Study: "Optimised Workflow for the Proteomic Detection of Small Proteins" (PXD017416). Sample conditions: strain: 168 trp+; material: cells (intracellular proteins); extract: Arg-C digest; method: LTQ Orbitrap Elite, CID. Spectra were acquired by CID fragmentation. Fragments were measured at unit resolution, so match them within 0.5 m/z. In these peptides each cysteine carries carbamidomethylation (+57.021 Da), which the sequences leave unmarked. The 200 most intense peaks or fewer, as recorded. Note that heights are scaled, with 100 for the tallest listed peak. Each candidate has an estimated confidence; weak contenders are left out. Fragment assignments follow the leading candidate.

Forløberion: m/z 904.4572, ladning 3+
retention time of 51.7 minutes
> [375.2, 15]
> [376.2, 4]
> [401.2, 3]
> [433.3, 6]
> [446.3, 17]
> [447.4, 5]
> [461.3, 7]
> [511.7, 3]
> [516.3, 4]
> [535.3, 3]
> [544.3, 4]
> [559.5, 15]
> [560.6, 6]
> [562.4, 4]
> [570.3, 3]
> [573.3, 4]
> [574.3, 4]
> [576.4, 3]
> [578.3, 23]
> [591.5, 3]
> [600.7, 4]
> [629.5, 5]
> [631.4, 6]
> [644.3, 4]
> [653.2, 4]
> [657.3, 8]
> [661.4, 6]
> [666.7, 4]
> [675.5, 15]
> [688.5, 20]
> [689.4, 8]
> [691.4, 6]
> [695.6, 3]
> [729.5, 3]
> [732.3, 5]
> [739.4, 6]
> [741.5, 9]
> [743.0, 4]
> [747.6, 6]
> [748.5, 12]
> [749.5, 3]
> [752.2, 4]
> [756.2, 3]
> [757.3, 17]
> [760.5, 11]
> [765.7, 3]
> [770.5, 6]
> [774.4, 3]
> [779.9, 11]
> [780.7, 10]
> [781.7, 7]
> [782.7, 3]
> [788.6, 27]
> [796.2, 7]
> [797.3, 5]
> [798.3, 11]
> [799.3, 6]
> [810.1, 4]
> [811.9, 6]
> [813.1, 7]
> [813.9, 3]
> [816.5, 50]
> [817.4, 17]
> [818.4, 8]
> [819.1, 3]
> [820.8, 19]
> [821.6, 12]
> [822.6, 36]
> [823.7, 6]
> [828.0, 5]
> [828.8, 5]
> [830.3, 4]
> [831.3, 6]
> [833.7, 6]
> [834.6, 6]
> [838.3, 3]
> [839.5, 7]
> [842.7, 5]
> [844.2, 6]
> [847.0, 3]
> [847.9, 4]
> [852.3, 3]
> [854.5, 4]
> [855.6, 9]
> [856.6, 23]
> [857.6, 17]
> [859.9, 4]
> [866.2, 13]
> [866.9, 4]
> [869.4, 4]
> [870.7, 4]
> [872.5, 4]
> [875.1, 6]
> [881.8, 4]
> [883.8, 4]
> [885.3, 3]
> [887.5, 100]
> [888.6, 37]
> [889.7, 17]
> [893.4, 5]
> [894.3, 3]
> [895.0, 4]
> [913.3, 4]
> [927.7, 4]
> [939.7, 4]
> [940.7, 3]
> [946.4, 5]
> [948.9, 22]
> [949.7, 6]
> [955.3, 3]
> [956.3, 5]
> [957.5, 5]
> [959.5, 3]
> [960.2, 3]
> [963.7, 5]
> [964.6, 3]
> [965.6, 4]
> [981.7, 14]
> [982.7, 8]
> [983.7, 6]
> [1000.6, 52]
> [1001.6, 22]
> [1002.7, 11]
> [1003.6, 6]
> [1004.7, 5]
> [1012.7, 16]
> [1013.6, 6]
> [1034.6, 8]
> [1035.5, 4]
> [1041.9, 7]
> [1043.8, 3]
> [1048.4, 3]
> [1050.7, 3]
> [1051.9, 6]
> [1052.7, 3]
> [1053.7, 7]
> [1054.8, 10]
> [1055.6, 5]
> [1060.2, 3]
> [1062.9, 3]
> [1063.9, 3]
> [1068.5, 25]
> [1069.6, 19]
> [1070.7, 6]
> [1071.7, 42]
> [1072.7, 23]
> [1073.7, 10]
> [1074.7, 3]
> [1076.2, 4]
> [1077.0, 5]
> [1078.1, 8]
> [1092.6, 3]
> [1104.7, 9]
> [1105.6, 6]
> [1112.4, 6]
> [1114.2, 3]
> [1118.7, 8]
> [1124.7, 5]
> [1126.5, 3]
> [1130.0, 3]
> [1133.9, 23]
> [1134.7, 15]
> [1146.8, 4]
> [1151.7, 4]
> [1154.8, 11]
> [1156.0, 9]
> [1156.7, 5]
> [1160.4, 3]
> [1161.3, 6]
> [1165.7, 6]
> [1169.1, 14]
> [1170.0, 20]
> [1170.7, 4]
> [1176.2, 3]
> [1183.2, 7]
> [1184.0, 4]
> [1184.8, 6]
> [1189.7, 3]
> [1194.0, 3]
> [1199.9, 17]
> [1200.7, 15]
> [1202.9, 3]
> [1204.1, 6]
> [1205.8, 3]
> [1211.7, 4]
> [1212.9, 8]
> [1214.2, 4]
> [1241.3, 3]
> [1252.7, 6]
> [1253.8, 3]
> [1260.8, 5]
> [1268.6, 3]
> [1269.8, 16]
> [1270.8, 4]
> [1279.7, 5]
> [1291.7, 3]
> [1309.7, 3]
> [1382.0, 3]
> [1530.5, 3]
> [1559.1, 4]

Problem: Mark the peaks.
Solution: y3 375.2, y4 446.3, y5 559.5, y6 688.5, y7 816.5, y8 887.5, y9 1000.6, y10 1071.7, y15²⁺ 822.6, y16²⁺ 866.2, y20³⁺ 741.5, b7 834.6, b9 1068.5, b10 1165.7, b11 1252.7, b13²⁺ 757.3, b14²⁺ 820.8, b15²⁺ 856.6, b17²⁺ 948.9, b18²⁺ 1012.7, b18³⁺ 675.5, b20²⁺ 1133.9, b21²⁺ 1169.1, b21³⁺ 779.9, b22²⁺ 1212.9, y3 M+1 376.2, y4 M+1 447.4, y5 M+1 560.6, y6 M+1 689.4, y8 M+1 888.6, y9 M+1 1001.6, b9 M+1 1069.6, y10 M+1 1072.7, b11 M+1 1253.8

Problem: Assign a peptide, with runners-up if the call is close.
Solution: MVMKKESFSPSEMQAIAQELASLR (99%)

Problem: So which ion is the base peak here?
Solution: mz=887.5; ion=y8; description=the last 8 residues (AQELASLR), charge 1+